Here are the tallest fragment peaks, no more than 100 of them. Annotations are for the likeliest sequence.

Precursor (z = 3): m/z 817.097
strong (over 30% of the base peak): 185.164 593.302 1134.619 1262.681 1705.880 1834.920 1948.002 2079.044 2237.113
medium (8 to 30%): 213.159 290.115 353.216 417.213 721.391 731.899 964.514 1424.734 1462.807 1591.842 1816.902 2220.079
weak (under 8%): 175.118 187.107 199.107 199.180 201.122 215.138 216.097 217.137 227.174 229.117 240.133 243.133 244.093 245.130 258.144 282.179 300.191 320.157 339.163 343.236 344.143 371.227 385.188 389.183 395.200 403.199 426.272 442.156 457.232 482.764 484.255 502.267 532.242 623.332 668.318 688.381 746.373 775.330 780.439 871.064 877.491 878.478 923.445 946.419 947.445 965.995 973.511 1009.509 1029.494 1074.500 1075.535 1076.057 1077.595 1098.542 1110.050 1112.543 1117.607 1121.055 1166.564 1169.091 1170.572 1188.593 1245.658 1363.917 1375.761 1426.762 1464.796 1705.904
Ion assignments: 175.118 y1, 185.164 a2, 187.107 int VS, 199.107 int PT, 201.122 int SI, 213.159 b2, 215.138 int LE-28, 216.097 int EN-28, 217.137 int ML-28, 240.133 int VSA-18, 243.133 int LE, 244.093 int EN, 245.130 int ML, 258.144 int VSA, 282.179 b3-18, 290.115 int SAM, 300.191 b3, 353.216 b4-18, 371.227 b4, 389.183 int VSAM, 395.200 y3, 403.199 int SAML, 426.272 int VKPT, 482.764 y9(2+), 484.255 b5-18, 502.267 b5, 593.302 y5, 623.332 y12-17(2+), 688.381 y13(2+), 721.391 y6, 731.899 y14(2+), 746.373 y21(3+), 877.491 y8, 964.514 y9, 965.995 y18-17(2+), 1074.500 b10, 1075.535 y20(2+), 1077.595 y10, 1110.050 y21-18(2+), 1117.607 y11-17, 1134.619 y11, 1170.572 b11-17, 1245.658 y12-17, 1262.681 y12, 1375.761 y13, 1462.807 y14, 1591.842 y15, 1705.880 y16, 1816.902 y17-18, 1834.920 y17, 1948.002 y18, 2079.044 y19, 2220.079 y21-17, 2237.113 y21
Candidates, best first: {"IVSAMLENESIQGLSGVKPTGYR": "99%"}
Mods: none
Chemical formula: C106H177N29O35S
Share of listed intensity explained: 88%
Bonds covered: 18 of 22
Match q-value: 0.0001
Neutral mass: 2448.269 Da
Specificity: one end was not made by the enzyme
Order not shown by the fragments: I1-V2, G16-V17, P19-T20, G21-Y22

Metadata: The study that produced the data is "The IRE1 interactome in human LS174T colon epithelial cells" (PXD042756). Sample: Homo sapiens. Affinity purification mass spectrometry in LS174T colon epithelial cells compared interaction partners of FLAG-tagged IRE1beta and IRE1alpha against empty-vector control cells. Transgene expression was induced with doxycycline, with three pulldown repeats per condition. Conditions of this sample: strain: LS174T; material: colon epithelial cell line. Enzyme used for proteolysis: trypsin. The spectra were recorded on Q Exactive. Multiply charged fragments may be listed at their singly charged m/z, since the data were charge-deconvoluted.